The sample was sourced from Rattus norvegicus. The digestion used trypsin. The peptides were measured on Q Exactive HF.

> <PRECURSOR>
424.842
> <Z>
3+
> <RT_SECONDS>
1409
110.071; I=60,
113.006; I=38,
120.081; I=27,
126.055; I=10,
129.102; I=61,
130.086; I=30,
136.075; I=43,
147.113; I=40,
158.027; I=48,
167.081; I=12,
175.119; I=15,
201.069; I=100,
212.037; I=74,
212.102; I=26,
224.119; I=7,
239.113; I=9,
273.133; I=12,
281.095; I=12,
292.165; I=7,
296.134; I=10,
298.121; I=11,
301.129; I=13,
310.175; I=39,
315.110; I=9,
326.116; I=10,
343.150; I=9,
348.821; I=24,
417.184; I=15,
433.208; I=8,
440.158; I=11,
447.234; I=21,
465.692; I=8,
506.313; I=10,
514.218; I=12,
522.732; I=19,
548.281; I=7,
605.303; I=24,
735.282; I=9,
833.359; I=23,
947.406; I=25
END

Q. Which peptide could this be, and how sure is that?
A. C[Nethylmaleimide]PNC[Nethylmaleimide]GTHYK
Reliability: firm
Other contenders: none in contention

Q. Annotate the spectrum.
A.
  110.071 H immonium
  129.102 y(1)-H2O
  130.086 y(1)-NH3
  136.075 Y immonium
  147.113 y(1)
  201.069 a(1)
  212.102 int(PN)
  224.119 y(3)²⁺
  239.113 int(TH)
  273.133 int(HY-CO)
  292.165 y(2)-H2O
  296.134 int(GTH)
  298.121 a(2)
  301.129 int(HY)
  310.175 y(2)
  326.116 b(2)
  348.821 y(8)³⁺
  417.184 y(6)²⁺
  440.158 b(3)
  447.234 y(3)
  465.692 y(7)-NH3²⁺
  514.218 y(8)-NH3²⁺
  522.732 y(8)²⁺
  548.281 y(4)
  605.303 y(5)
  735.282 int(PNC[Nethylmaleimide]GTH)
  833.359 y(6)
  947.406 y(7)